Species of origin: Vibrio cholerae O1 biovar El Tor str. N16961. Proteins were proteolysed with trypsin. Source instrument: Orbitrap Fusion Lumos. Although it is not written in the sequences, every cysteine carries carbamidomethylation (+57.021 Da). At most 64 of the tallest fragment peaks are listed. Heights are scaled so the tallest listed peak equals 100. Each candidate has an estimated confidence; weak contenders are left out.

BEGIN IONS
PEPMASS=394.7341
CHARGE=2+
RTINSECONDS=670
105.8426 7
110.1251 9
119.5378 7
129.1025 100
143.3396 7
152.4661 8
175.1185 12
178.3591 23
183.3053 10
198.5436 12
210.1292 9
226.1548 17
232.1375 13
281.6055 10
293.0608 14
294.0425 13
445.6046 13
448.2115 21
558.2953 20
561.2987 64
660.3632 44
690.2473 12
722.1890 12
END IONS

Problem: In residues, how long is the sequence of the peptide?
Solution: Its length is 7 residues.

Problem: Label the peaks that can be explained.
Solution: 175.1185 is y1, 232.1375 is y2, 448.2115 is y4, 561.2987 is y5, 660.3632 is y6

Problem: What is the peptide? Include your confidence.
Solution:
#1 KVLSEGR	almost certain, 99%

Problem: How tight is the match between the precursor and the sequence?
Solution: The expected m/z is 394.7349, making the error -2.0 ppm.

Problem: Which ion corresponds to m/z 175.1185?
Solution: m/z 175.1185 corresponds to y1, i.e. the last residue (R), charge 1+.

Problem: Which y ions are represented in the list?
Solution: y1, y2, y4, y5 and y6.